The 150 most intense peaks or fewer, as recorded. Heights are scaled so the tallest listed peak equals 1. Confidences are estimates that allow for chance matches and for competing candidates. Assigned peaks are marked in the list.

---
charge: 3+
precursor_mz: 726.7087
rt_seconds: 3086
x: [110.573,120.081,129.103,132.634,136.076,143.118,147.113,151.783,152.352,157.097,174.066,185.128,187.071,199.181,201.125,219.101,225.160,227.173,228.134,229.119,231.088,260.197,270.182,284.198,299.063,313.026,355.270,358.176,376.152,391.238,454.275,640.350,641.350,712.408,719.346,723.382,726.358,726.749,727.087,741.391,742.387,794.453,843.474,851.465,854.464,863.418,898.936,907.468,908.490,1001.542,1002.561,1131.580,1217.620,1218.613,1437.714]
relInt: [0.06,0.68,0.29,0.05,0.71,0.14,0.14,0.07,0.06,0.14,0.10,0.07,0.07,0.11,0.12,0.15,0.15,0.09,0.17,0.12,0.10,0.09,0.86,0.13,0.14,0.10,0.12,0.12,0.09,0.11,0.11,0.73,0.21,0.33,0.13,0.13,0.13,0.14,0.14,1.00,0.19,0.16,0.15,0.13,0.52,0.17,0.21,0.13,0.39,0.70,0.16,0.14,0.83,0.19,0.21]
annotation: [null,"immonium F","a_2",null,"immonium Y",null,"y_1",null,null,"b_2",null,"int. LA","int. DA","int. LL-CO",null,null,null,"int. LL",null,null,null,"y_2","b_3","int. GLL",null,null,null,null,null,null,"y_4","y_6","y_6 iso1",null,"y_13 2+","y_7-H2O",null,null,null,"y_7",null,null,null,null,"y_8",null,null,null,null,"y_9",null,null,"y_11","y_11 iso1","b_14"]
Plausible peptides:
1. VGLLATDAGYSEFLTGEGHLK (confidence 99%)
Modified residues: none | Formula: C98H152N24O32 | Mass error: +1.8 ppm | Matched intensity: 64% | From protein: Protein zyg-11 homolog B (ZYG11B, Q9C0D3) | Neutral mass: 2177.104 Da | Stretches of unproven order: V1-G2, L4-A8, G9-Y10, S11-E12, G16-E17, G18-H19

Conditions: Species: Homo sapiens. Fragmentation was done with HCD.